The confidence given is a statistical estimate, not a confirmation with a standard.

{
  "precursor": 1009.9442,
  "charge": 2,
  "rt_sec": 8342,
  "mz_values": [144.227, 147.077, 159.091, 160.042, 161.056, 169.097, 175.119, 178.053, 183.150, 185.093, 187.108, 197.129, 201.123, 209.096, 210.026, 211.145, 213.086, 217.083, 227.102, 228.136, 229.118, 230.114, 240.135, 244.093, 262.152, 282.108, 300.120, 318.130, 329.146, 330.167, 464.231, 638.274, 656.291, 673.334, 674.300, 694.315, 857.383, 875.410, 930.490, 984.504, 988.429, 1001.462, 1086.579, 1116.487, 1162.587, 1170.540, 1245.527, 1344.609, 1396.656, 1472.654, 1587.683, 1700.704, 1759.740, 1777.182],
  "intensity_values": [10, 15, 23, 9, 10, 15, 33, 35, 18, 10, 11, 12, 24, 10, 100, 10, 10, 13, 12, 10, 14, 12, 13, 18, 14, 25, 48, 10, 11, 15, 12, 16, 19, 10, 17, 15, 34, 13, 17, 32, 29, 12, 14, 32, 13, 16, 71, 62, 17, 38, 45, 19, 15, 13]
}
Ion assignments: y1+ +R 175.119, y2+ +S 262.152, y4+ +MA 464.231, y6+ +TE 694.315, y7+ +Y 857.383, b2+ +DT 217.083, b3+ +T 318.130, b3-H2O+ 300.120
What it could be: {"DTTLNGGVEQM[+15.9949]YTEMASR": 0.90}
Modifications: oxidation on M11 | Precursor mass error: +0.9 ppm

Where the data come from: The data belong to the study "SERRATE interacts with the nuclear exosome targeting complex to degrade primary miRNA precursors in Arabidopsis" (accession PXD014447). Source species: Arabidopsis thaliana. Co-immunoprecipitation with tagged NEXT complex subunits (ZCCHC8A, ZCCHC8B, RBM7) and SERRATE from Arabidopsis flowers was used to identify interaction partners, compared with control IPs in wild-type Col-0. The study tests whether SERRATE recruits the nuclear exosome targeting complex to degrade primary miRNA precursors. Cleaved with trypsin. The mass spectrometer used for acquisition was Q Exactive.